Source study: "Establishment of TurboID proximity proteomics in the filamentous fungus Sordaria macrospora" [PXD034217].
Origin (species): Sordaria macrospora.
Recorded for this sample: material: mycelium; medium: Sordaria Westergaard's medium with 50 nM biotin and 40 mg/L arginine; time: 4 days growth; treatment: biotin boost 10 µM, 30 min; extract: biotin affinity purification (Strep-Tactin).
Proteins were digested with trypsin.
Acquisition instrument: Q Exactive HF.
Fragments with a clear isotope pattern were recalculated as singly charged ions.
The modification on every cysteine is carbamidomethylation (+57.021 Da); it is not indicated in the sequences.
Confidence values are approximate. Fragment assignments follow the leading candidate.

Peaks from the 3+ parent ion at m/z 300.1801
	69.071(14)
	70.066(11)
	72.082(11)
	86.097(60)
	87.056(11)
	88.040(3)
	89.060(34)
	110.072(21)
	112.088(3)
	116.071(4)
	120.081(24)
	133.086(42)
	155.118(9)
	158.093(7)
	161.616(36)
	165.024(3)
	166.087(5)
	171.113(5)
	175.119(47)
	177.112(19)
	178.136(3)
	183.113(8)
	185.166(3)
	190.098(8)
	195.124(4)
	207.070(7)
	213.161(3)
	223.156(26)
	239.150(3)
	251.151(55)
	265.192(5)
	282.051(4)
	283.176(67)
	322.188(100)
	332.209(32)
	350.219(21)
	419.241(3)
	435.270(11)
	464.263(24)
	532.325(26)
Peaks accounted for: {"y1": 175.119, "y2": 322.188, "y3": 435.270, "b2": 251.151, "b3": 350.219, "b4": 464.263, "y1-NH3": 158.093, "b3-H2O": 332.209, "a2": 223.156, "internal-LV-CO": 185.166, "internal-LV": 213.161, "immonium V": 72.082, "immonium L/I": 86.097, "immonium N": 87.056, "immonium H": 110.072, "immonium R-NH3": 112.088, "immonium F": 120.081}
Leading candidate: HLVNIFR (prob. 0.99)
PTMs: none; Precursor error: -0.0 ppm; Share of listed intensity explained: 59%; Backbone bonds with an ion: 5 of 6; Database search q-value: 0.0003; Precursor neutral mass: 897.518 Da